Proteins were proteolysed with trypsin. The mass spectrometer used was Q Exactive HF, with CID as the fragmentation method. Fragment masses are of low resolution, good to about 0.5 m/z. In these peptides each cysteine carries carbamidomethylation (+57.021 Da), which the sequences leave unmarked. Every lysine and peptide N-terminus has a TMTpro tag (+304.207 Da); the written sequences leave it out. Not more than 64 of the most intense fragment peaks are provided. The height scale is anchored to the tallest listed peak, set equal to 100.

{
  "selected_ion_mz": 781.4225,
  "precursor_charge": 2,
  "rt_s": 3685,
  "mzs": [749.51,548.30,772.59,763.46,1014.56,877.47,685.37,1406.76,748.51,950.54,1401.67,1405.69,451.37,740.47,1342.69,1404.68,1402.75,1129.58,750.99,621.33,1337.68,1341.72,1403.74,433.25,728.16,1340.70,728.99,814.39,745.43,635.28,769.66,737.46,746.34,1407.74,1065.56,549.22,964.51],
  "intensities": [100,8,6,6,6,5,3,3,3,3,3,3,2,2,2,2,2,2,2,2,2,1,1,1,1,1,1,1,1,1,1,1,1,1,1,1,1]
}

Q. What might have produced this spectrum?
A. QDSLESM(ox)K
Assignment confidence: 99%

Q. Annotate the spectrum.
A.
451.37  y1
548.30  b2
549.22  b2 iso1
685.37  y3
748.51  b4
772.59  prec-H2O++
877.47  b5
964.51  b6
1014.56  y6

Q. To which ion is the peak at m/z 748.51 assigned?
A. m/z 748.51 = b4; the first 4 residues (QDSL), charge 1+.